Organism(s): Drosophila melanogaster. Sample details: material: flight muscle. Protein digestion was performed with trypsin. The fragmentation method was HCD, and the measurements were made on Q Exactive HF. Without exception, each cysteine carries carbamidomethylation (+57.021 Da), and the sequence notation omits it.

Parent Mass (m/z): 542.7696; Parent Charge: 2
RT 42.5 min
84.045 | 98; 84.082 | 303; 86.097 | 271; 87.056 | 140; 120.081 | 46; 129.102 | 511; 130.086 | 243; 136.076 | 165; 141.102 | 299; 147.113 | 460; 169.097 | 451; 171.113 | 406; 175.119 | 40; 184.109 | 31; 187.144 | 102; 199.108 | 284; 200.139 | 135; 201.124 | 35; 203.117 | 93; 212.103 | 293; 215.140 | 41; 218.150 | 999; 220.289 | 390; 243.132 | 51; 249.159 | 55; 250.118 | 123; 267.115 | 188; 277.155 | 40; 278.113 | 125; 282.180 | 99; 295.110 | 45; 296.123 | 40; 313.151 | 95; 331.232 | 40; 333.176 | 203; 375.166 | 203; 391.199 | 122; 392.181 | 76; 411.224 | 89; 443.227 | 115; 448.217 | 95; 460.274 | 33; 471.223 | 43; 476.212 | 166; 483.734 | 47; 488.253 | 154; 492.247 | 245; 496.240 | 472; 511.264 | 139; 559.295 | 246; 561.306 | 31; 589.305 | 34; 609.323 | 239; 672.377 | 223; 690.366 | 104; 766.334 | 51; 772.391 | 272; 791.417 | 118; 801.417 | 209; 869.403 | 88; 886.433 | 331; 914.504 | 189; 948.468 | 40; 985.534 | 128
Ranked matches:
* TPNYIYDAK - confident
Chemical formula: C50H73N11O16; Precursor mass error: +0.9 ppm; Share of listed intensity explained: 67%; Bonds covered: 8 of 8; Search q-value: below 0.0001
Fragment ions: imm. K-NH3 (84.08), imm. L/I (86.10), imm. N (87.06), y1-H2O (129.10), y1-NH3 (130.09), imm. Y (136.08), y1 (147.11), a2 (171.11), PN-CO internal (184.11), b2 (199.11), y2-H2O (200.14), y2-NH3 (201.12), PN internal (212.10), y2 (218.15), YI-CO internal (249.16), NY-CO internal (250.12), YI internal (277.16), NY internal (278.11), b3-NH3 (296.12), b3 (313.15), y3 (333.18), PNY internal (375.17), NYI internal (391.20), IYD internal (392.18), a4 (448.22), b4 (476.21), y8-NH3 2+ (483.73), PNYI internal (488.25), y8 2+ (492.25), y4 (496.24), a5 (561.31), b5 (589.31), y5 (609.32), y6 (772.39), y7-NH3 (869.40), y7 (886.43)
Further peaks fit a co-eluting peptide: M(ox)FTTEEALK [z=2] - b2 (295.11), y3 (331.23), y4 (460.27), y6 (690.37), y7 (791.42)